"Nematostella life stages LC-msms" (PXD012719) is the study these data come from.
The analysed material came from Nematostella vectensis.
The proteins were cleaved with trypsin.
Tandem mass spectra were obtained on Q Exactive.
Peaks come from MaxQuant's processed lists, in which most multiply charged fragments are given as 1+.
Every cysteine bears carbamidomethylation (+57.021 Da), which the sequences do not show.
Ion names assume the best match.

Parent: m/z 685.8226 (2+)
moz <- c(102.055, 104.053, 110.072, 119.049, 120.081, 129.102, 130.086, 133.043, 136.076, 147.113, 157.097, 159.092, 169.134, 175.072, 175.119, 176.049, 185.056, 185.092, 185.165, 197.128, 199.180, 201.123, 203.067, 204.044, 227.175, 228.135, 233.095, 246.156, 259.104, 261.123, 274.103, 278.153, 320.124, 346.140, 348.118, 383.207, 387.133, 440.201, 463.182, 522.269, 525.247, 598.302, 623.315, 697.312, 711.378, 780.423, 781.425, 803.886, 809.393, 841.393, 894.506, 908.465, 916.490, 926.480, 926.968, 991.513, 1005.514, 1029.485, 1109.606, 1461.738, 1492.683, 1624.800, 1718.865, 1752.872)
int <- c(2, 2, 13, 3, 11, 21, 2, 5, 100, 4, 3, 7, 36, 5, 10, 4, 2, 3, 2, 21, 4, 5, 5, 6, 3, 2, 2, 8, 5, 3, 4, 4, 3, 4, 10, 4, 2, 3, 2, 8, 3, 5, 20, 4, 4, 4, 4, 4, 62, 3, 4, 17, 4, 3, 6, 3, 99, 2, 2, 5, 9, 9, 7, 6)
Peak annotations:
102.055  Imm-E
120.081  Imm-F
136.076  Imm-Y
159.092  Imm-W
169.134  int(PV-CO)
175.072  a2
175.119  y1
185.056  b2-H2O
197.128  int(PV)
203.067  b2
246.156  y2
261.123  int(YP)
348.118  b3-H2O
383.207  int(PVW)
463.182  b4
522.269  y4
623.315  y5
809.393  y6
908.465  y7
1005.514  y8
Proposed sequence: DSYPVWTFEAR 0.99
Theoretical neutral mass: 1369.6303 Da
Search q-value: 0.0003
Neutral mass: 1369.631 Da
Stretches of unproven order: D1-S2, F8-E9